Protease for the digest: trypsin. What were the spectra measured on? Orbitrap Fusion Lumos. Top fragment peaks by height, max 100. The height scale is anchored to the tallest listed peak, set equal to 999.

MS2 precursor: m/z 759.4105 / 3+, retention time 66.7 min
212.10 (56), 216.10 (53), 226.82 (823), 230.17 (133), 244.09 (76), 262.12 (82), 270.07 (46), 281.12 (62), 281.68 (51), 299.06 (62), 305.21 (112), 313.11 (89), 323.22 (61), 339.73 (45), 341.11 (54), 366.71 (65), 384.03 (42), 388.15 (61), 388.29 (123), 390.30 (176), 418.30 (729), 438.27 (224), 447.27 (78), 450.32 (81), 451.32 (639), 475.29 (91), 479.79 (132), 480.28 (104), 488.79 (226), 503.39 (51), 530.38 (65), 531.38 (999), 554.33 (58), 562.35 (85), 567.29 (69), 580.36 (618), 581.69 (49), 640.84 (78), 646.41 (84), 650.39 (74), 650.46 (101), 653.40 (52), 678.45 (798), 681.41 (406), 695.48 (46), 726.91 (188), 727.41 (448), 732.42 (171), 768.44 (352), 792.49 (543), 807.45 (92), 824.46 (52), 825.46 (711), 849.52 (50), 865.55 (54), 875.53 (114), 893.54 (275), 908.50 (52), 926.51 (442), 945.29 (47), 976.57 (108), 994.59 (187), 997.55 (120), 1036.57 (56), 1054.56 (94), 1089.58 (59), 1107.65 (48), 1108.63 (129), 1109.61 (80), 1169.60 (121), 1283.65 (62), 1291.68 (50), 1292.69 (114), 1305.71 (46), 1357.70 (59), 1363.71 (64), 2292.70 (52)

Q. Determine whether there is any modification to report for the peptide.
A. Yes, modified as follows: a TMTpro tag on the N-terminus and a TMTpro tag on K16.

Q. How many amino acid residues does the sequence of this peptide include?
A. 16 amino acid residues.

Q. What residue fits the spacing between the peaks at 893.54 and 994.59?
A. The spacing of 101.05 matches threonine (T), whose residue mass is 101.05.

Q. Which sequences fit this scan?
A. [TMTpro]-IIFNTTNNGATGSTEK[TMTpro]
P(correct): 90%

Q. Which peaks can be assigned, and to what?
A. 451.32 y1; 580.36 y2; 681.41 y3; 768.44 y4; 825.46 y5; 926.51 y6; 997.55 y7; 1054.56 y8; 418.30 b1; 531.38 b2; 678.45 b3; 792.49 b4; 893.54 b5; 994.59 b6; 1108.63 b7; 562.35 y2-H2O; 281.68 y2-H2O²⁺; 807.45 y5-H2O; 908.50 y6-H2O; 875.53 b5-H2O; 976.57 b6-H2O; 390.30 a1; 503.39 a2; 650.46 a3; 865.55 a5; 216.10 internal-NT; 262.12 internal-FN; 305.21 tag ion

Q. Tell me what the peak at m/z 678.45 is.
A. m/z 678.45, ion b3, the first 3 residues (IIF), charge 1+.

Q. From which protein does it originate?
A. Cell wall surface anchor family protein (Bd1334, Q6MNC5), residues 968 to 983.

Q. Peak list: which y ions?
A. y1, y2, y3, y4, y5, y6, y7 and y8.

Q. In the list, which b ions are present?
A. b1, b2, b3, b4, b5, b6 and b7.